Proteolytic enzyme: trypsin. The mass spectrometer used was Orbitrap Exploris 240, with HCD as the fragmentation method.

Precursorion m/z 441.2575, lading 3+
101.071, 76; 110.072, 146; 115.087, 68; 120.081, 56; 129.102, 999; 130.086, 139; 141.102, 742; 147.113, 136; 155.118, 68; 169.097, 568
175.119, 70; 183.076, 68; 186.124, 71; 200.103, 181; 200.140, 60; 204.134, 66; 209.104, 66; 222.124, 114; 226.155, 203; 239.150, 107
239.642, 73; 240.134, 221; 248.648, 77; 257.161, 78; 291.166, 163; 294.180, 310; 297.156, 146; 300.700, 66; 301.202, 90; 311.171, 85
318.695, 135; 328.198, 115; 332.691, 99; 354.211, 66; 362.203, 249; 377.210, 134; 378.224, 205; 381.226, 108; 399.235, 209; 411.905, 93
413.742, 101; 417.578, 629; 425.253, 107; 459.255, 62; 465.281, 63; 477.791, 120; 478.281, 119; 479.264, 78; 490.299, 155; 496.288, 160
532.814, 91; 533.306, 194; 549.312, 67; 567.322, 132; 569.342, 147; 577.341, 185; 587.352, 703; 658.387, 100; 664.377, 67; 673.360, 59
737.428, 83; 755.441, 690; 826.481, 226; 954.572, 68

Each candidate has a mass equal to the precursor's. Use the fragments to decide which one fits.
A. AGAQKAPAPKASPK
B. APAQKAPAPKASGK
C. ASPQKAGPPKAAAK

The peptide is APAQKAPAPKASGK (B). Tally of matched b and y ions: 3 for A, 22 for B and 1 for C.

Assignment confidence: near certain, 99%
Fragment ions:
- y_1, 147.113
- y_2, 204.134
- y_3, 291.166
- y_4, 362.203
- y_5, 490.299
- y_6, 587.352
- y_6^2+, 294.180
- y_7, 658.387
- y_8, 755.441
- y_8^2+, 378.224
- y_9, 826.481
- y_9^2+, 413.742
- y_10, 954.572
- y_10^2+, 477.791
- y_12^2+, 577.341
- y_13^3+, 417.578
- b_2, 169.097
- b_3, 240.134
- b_5, 496.288
- b_5^2+, 248.648
- b_6, 567.322
- b_7, 664.377
- b_7^2+, 332.691
- y_1-H2O, 129.102
- y_1-NH3, 130.086
- y_2-H2O, 186.124
- y_6-H2O, 569.342
- y_8-H2O, 737.428
- y_11-H2O^2+, 532.814
- y_11-NH3^2+, 533.306
- b_3-H2O, 222.124
- b_5-H2O, 478.281
- b_5-NH3, 479.264
- b_5-H2O^2+, 239.642
- b_6-H2O, 549.312
- a_2, 141.102
- internal-AQ, 200.103
- internal-KA, 200.140
- internal-PK, 226.155
- internal-QK, 257.161
- internal-PAQ, 297.156
- internal-AQK, 328.198
- internal-AQKA, 399.235
- internal-PAQK, 425.253
- internal-PAPKA, 465.281
- Imm-Q, 101.071